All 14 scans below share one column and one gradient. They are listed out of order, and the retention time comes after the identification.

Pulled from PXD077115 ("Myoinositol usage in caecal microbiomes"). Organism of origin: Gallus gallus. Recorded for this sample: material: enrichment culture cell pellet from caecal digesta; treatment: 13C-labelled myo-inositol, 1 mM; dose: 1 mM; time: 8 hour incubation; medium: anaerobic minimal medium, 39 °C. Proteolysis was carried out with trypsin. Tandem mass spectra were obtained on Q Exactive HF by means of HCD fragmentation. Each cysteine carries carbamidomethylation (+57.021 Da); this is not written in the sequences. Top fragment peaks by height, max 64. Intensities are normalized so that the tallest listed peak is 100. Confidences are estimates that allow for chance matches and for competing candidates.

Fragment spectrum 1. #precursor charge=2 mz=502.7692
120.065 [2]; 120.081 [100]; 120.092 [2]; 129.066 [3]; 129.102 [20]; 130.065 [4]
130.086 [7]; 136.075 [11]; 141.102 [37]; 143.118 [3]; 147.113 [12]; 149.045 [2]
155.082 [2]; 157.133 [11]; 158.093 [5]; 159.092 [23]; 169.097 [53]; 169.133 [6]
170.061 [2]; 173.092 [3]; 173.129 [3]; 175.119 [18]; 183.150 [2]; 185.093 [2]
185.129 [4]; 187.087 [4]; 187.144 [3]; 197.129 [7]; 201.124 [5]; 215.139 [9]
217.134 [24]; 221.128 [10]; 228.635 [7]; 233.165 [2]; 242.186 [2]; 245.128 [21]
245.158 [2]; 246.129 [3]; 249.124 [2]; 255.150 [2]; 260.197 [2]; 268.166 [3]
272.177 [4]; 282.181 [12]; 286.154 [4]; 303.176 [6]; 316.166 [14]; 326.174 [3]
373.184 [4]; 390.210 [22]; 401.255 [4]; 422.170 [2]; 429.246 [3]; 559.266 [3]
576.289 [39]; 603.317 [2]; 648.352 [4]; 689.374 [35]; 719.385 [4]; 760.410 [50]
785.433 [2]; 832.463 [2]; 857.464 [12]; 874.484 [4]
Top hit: FPALWSGAR
Probability: 99%
Peaks accounted for: y1 175.119; y3 303.176; y4 390.210; y5 576.289; y6 689.374; y7 760.410; y8 857.464; b2 245.128; b3 316.166; b4 429.246; y1-NH3 158.093; y3-NH3 286.154; y4-NH3 373.184; y5-NH3 559.266; a2 217.134; a4 401.255; internal GA 129.066; internal PA-CO 141.102; internal AL-CO 157.133; internal PA 169.097; internal AL 185.129; internal PAL 282.181; imm(F) 120.081; imm(W) 159.092
Elution time: 33.1 minutes

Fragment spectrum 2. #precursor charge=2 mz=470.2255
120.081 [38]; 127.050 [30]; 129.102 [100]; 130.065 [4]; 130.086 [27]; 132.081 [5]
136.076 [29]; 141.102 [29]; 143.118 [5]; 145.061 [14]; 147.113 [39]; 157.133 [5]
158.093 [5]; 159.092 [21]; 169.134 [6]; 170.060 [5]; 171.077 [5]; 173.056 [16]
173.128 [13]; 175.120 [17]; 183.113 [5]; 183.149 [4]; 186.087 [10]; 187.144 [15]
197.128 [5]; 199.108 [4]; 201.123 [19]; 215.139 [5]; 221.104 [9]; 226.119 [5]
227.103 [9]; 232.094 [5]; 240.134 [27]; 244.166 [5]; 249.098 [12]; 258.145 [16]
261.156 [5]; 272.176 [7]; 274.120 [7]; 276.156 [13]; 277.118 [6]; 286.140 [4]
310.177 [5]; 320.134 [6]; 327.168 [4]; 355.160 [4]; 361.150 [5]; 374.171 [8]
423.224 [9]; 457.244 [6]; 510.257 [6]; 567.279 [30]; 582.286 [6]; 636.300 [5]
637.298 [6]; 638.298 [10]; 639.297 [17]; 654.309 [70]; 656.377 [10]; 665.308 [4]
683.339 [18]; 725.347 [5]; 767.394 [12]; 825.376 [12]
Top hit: GDLSGSFEK
Probability: 99%
Peaks accounted for: y1 147.113; y2 276.156; y3 423.224; y4 510.257; y5 567.279; y6 654.309; y7 767.394; b2 173.056; b3 286.140; y1-H2O 129.102; y1-NH3 130.086; y6-H2O 636.300; b4-H2O 355.160; a2 145.061; a3 258.145; internal SGS 232.094; imm(F) 120.081
Elution time: 17.9 minutes

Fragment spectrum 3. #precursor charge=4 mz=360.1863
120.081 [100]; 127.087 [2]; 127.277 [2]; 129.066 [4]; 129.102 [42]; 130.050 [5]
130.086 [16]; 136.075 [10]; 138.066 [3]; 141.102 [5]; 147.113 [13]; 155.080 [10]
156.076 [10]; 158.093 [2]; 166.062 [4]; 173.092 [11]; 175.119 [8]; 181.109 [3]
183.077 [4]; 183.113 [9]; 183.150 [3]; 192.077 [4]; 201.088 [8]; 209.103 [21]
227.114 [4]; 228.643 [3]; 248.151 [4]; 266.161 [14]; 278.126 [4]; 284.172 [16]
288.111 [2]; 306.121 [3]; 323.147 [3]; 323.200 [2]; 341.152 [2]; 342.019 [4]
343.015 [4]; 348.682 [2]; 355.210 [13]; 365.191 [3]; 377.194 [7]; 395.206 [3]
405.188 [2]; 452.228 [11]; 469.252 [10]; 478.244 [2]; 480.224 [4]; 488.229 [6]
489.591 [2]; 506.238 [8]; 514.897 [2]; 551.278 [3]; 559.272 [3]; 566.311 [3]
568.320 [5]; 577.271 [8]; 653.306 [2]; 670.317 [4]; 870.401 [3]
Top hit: HKEFQAEVNAHK
Probability: 99%
Peaks accounted for: y1 147.113; y2 284.172; y3 355.210; y4 469.252; y5 568.320; b2 266.161; b3 395.206; b7 870.401; y1-H2O 129.102; y1-NH3 130.086; y4-NH3 452.228; b2-H2O 248.151; b3-H2O 377.194; b5-NH3 653.306; internal AE-CO 173.092; internal AH-CO 181.109; internal AE-H2O 183.077; internal AE 201.088; internal AH 209.103; internal NAH 323.147; imm(F) 120.081
Elution time: 11.7 minutes

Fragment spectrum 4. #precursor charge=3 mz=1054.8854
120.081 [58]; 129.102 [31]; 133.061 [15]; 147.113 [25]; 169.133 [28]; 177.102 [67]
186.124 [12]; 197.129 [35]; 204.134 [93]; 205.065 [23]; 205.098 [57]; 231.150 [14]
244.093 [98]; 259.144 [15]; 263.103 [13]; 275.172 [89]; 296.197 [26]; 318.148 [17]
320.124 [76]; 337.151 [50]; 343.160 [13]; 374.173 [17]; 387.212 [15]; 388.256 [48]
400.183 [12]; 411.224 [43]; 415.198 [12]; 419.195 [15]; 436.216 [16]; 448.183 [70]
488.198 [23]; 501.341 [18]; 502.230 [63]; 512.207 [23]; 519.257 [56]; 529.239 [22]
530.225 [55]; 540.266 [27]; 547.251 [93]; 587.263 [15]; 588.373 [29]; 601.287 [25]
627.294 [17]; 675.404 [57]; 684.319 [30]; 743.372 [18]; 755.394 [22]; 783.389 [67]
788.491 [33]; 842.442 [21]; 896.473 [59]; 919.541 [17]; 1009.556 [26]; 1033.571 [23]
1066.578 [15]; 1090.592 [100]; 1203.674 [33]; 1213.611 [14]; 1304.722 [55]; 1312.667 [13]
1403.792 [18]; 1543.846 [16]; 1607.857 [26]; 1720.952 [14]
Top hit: GFDQVPVVDESGVILGM(ox)VTLGNMLSSLLAGK
Probability: 99%
Peaks accounted for: y1 147.113; y2 204.134; y3 275.172; y4 388.256; y5 501.341; y6 588.373; y7 675.404; y8 788.491; y10 1033.571; y11 1090.592; y12 1203.674; y13 1304.722; y14 1403.792; y16 1607.857; y17 1720.952; b2 205.098; b3 320.124; b4 448.183; b5 547.251; b7 743.372; b8 842.442; y1-H2O 129.102; y2-H2O 186.124; y16-CH4SO 1543.846; b5-H2O 529.239; b5-NH3 530.225; a2 177.102; a5 519.257; internal VP-CO 169.133; internal VP 197.129; internal GM(ox) 205.065; internal DQ 244.093; internal FD 263.103; internal VPV 296.197; internal LGM(ox) 318.148; internal DQV 343.160; internal PVVD 411.224; internal MLSS 419.195; internal PVVDE 540.266; imm(F) 120.081
Elution time: 53.2 minutes

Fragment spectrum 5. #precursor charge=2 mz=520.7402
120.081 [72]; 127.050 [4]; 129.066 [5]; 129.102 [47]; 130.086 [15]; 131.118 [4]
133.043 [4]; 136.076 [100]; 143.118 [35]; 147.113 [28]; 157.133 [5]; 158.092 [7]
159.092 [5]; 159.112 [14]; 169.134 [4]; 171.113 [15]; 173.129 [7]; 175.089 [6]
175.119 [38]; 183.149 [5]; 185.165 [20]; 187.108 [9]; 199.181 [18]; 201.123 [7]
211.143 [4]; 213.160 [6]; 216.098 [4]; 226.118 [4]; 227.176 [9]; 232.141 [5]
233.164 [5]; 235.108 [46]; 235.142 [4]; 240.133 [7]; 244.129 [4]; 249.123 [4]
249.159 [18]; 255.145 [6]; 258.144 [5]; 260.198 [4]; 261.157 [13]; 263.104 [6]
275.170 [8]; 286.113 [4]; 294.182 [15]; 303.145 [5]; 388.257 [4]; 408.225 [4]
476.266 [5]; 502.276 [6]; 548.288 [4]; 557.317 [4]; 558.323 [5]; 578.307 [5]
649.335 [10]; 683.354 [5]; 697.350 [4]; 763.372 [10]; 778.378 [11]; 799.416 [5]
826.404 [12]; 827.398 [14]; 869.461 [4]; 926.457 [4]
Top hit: DFETCLGAK
Probability: 99%
Peaks accounted for: y1 147.113; y3 275.170; y4 388.257; y5 548.288; y6 649.335; y7 778.378; b2 263.104; y1-H2O 129.102; y1-NH3 130.086; y2-NH3 201.123; y3-NH3 258.144; a2 235.108; imm(F) 120.081; imm(C(cam)) 133.043
Elution time: 23.1 minutes

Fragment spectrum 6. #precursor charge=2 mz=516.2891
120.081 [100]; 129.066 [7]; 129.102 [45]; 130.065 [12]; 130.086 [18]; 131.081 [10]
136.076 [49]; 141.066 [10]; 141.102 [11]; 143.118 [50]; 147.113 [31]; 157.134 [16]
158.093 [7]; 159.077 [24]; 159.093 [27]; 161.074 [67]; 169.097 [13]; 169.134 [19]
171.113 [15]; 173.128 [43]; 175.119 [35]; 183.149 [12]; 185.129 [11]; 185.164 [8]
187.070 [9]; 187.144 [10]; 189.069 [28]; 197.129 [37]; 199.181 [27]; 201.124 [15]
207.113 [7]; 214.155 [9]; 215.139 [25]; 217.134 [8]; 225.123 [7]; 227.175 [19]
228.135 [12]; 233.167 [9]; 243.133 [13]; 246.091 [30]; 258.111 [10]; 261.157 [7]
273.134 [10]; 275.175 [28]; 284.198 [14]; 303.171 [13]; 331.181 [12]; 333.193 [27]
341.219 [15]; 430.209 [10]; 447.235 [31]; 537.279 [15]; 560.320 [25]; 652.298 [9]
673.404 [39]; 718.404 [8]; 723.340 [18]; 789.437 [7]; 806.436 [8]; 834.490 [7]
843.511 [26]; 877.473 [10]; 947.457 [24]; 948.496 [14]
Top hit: GMGILLNWK
Probability: 99%
Peaks accounted for: y1 147.113; y2 333.193; y3 447.235; y4 560.320; y5 673.404; y7 843.511; b2 189.069; b3 246.091; y1-H2O 129.102; y1-NH3 130.086; y3-NH3 430.209; a2 161.074; internal GIL 284.198; internal LLN 341.219; imm(W) 159.093
Elution time: 38.9 minutes

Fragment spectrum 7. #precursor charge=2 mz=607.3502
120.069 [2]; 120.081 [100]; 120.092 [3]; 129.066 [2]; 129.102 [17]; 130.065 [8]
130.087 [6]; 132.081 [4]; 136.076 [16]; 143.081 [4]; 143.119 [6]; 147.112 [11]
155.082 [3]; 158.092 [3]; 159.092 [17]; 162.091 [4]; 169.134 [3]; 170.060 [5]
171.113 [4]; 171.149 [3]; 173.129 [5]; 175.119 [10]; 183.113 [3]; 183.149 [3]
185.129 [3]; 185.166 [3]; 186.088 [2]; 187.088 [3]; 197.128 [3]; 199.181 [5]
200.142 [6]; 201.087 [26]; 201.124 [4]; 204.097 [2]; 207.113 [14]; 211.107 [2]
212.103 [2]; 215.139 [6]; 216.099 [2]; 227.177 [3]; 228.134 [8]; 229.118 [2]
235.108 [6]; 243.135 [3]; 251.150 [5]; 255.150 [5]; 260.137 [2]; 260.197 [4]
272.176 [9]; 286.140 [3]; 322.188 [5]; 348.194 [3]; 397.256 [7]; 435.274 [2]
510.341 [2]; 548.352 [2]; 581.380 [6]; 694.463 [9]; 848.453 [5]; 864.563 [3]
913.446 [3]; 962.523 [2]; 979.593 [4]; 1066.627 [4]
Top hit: FSDGLLALHLK
Probability: 99%
Peaks accounted for: y1 147.112; y2 260.197; y3 397.256; y4 510.341; y5 581.380; y6 694.463; y8 864.563; y9 979.593; y10 1066.627; b2 235.108; y1-H2O 129.102; y1-NH3 130.087; a2 207.113; internal GL-CO 143.119; internal GL 171.113; internal LA 185.129; internal LL-CO 199.181; internal LL 227.177; internal LH 251.150; internal DGL 286.140; internal ALH 322.188; internal LALH 435.274; imm(F) 120.081
Elution time: 33.8 minutes

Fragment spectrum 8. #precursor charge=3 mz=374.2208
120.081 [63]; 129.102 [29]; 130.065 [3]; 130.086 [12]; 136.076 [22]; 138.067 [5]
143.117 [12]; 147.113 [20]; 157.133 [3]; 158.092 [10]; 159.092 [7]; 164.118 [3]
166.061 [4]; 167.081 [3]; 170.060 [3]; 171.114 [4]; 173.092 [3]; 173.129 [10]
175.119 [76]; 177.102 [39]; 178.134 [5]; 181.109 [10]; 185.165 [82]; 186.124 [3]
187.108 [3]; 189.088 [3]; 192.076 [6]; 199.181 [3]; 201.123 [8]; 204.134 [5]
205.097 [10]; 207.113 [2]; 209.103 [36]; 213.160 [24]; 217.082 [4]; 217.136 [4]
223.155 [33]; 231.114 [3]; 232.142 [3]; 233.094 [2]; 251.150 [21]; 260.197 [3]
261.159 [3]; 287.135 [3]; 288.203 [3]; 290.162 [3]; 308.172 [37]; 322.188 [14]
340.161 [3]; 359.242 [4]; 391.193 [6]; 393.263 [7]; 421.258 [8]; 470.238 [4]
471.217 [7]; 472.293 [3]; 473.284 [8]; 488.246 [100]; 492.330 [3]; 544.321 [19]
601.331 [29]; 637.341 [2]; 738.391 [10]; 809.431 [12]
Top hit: VLVAHIPSER
Probability: 99%
Peaks accounted for: y1 175.119; y3 391.193; y4 488.246; y5 601.331; y6 738.391; y7 809.431; b2 213.160; y1-NH3 158.092; y2-NH3 287.135; y4-H2O 470.238; y4-NH3 471.217; a2 185.165; internal VA-CO 143.117; internal VA 171.114; internal AH-CO 181.109; internal SE-CO 189.088; internal AH 209.103; internal SE 217.082; internal HI-CO 223.155; internal HI 251.150; internal VAH 308.172; internal AHI 322.188; internal LVAH 421.258
Elution time: 20.3 minutes

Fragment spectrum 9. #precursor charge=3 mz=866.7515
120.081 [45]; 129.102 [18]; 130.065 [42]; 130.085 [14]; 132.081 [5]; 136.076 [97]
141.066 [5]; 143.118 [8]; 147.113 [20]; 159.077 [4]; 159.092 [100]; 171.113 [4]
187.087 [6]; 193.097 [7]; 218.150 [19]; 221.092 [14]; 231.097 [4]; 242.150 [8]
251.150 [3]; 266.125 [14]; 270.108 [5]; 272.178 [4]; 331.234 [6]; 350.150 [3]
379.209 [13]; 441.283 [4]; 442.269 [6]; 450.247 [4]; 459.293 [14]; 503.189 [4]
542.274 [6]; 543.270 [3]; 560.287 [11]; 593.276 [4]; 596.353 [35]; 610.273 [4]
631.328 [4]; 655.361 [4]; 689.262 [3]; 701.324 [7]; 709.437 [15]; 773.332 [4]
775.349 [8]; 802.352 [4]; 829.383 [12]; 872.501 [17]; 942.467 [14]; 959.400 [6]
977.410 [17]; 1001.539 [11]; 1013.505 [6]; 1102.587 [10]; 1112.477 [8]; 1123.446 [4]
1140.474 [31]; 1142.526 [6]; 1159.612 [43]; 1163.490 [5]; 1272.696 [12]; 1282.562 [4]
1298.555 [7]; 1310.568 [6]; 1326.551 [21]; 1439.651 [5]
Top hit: YGFGNVHSDYWLGTEYIHQIAK
Probability: 99%
Peaks accounted for: y1 147.113; y2 218.150; y3 331.234; y4 459.293; y5 596.353; y6 709.437; y7 872.501; y8 1001.539; y9 1102.587; y10 1159.612; y11 1272.696; b2 221.092; b7 775.349; b9 977.410; b10 1140.474; b11 1326.551; b12 1439.651; y1-H2O 129.102; y1-NH3 130.085; y4-H2O 441.283; y4-NH3 442.269; b3-H2O 350.150; b9-H2O 959.400; b10-NH3 1123.446; a2 193.097; a10 1112.477; a11 1298.555; internal GT-H2O 141.066; internal LG-CO 143.118; internal GT 159.077; internal LG 171.113; internal TE 231.097; internal QI 242.150; internal IH 251.150; internal HQ 266.125; internal IHQ 379.209; internal HQIA 450.247; internal HSDY 503.189; internal YIHQ 542.274; imm(F) 120.081; imm(Y) 136.076; imm(W) 159.092
Elution time: 37.4 minutes

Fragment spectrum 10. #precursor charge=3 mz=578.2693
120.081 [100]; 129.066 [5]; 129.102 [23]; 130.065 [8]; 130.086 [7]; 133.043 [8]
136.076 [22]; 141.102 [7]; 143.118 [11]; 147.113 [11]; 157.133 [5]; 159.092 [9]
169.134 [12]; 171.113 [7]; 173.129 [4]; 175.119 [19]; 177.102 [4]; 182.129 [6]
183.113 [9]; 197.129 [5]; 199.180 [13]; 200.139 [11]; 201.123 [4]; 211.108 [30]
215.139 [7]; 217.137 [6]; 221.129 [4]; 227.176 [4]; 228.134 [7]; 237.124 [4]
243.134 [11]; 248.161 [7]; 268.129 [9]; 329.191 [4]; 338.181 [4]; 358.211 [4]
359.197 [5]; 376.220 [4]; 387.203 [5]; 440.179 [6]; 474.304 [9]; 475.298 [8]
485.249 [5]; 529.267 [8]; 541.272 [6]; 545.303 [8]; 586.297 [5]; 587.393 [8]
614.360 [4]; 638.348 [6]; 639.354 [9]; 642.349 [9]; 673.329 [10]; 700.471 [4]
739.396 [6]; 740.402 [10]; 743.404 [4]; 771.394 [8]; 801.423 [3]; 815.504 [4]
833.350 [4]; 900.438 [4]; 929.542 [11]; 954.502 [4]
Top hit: RWWIEECSTFYR
Probability: 99%
Peaks accounted for: y1 175.119; y2 338.181; y3 485.249; y4 586.297; y5 673.329; y6 833.350; b3 529.267; b4 642.349; b5 771.394; b6 900.438; a4 614.360; imm(F) 120.081; imm(C(cam)) 133.043; imm(Y) 136.076; imm(W) 159.092
Elution time: 34.9 minutes

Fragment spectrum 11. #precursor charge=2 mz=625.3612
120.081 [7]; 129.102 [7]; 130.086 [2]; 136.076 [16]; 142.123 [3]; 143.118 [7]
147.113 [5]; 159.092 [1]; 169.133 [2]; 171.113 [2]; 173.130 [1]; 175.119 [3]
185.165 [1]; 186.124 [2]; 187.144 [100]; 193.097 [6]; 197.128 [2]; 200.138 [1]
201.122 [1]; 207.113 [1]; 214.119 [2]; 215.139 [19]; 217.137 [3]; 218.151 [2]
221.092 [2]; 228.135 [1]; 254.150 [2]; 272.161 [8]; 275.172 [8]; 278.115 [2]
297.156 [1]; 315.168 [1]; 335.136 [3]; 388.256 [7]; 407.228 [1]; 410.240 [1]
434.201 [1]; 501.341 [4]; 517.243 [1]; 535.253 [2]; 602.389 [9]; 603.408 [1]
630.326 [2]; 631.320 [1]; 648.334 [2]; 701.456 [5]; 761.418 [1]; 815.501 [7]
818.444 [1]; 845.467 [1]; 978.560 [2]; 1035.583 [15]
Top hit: TLGYNVTLLGAK
Probability: 99%
Peaks accounted for: y1 147.113; y2 218.151; y3 275.172; y4 388.256; y5 501.341; y6 602.389; y7 701.456; y8 815.501; y9 978.560; y10 1035.583; b2 215.139; b3 272.161; b6 648.334; y1-H2O 129.102; y1-NH3 130.086; y2-H2O 200.138; y2-NH3 201.122; b2-H2O 197.128; b3-H2O 254.150; b6-H2O 630.326; a2 187.144; internal LG-CO 143.118; internal LG 171.113; internal NV-CO 186.124; internal GY-CO 193.097; internal NV 214.119; internal GY 221.092; internal YN 278.115; internal NVT-H2O 297.156; internal NVT 315.168; internal GYN 335.136; internal GYNV 434.201; imm(Y) 136.076
Elution time: 32.5 minutes

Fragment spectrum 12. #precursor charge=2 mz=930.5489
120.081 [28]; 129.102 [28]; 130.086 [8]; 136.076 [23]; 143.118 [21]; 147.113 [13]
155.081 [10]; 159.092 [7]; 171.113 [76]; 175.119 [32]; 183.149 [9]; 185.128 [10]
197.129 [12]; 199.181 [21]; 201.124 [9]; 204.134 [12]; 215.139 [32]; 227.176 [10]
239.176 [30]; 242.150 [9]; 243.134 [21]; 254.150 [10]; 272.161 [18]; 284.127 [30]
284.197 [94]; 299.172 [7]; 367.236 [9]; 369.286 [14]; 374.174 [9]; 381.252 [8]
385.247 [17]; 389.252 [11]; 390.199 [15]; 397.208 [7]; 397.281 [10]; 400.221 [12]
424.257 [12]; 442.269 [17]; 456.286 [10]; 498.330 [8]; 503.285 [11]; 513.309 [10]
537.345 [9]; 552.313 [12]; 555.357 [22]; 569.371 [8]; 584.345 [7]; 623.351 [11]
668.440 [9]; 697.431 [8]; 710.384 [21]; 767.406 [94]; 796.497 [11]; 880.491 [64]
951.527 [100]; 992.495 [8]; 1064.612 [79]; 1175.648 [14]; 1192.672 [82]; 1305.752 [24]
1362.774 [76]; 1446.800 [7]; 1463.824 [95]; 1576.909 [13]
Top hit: VALITGLQLALGSAYTLR
Probability: 99%
Peaks accounted for: y1 175.119; y3 389.252; y4 552.313; y5 623.351; y6 710.384; y7 767.406; y8 880.491; y9 951.527; y10 1064.612; y11 1192.672; y12 1305.752; y13 1362.774; y14 1463.824; y15 1576.909; b2 171.113; b3 284.197; b4 397.281; b5 498.330; b7 668.440; b8 796.497; y11-NH3 1175.648; y14-NH3 1446.800; b6-H2O 537.345; a2 143.118; a4 369.286; internal AL 185.128; internal IT-H2O 197.129; internal LI-CO 199.181; internal IT 215.139; internal LI 227.176; internal LQ 242.150; internal ITG-H2O 254.150; internal ITG 272.161; internal GLQ 299.172; internal LITG 385.247; internal TGLQ 400.221; imm(Y) 136.076
Elution time: 48.4 minutes

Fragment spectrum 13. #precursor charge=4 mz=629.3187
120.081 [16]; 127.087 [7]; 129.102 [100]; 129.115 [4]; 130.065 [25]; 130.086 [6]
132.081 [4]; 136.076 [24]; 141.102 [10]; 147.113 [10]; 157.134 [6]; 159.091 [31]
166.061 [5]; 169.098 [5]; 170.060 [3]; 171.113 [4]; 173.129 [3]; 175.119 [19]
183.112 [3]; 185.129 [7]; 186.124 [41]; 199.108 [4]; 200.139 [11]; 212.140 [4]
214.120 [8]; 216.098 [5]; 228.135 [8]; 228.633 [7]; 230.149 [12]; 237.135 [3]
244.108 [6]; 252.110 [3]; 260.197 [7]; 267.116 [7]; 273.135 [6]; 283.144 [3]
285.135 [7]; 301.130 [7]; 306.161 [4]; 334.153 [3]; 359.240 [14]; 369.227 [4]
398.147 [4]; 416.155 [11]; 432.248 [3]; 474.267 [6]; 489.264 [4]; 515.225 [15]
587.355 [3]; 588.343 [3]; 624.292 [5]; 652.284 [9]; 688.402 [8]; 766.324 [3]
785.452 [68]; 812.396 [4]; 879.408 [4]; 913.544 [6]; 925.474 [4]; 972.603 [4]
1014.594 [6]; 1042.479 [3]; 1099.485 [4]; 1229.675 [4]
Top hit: HYDVHNLYGWSQTKPTLDALR
Probability: 99%
Peaks accounted for: y1 175.119; y3 359.240; y4 474.267; y5 587.355; y6 688.402; y7 785.452; y8 913.544; y9 1014.594; y11 1229.675; b2 301.130; b3 416.155; b4 515.225; b5 652.284; b6 766.324; b7 879.408; b8 1042.479; b9 1099.485; y4-H2O^2+ 228.633; b3-H2O 398.147; a2 273.135; a5 624.292; internal AL-CO 157.134; internal PT-CO 171.113; internal AL 185.129; internal PT 199.108; internal NL-CO 200.139; internal TK-H2O 212.140; internal SQ 216.098; internal NL 228.135; internal TK 230.149; internal VH 237.135; internal GW 244.108; internal HN 252.110; imm(R) 129.115; imm(Y) 136.076; imm(W) 159.091
Elution time: 31.4 minutes

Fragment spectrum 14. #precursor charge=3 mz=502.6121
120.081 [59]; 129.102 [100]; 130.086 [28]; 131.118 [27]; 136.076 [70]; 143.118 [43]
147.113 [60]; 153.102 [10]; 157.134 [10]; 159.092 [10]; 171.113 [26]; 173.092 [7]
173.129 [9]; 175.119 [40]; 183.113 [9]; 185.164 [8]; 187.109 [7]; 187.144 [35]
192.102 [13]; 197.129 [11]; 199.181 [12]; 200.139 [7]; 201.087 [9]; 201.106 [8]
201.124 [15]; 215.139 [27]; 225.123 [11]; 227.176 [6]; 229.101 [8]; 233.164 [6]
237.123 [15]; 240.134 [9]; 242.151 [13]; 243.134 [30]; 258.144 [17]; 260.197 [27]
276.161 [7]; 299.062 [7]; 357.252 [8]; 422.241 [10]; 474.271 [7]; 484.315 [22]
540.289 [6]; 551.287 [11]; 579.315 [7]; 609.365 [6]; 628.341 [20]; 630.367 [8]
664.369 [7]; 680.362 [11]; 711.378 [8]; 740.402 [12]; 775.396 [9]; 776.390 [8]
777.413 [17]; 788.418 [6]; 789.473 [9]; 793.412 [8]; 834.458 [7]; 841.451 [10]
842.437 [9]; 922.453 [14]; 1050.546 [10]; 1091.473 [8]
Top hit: LQTLKEELEFQK
Probability: 99%
Peaks accounted for: y1 147.113; y3 422.241; y4 551.287; y5 664.369; y6 793.412; y7 922.453; y8 1050.546; b2 242.151; b11^2+ 680.362; y1-H2O 129.102; y1-NH3 130.086; y2-NH3 258.144; y6-H2O 775.396; y6-NH3 776.390; b2-NH3 225.123; imm(F) 120.081
Elution time: 26.5 minutes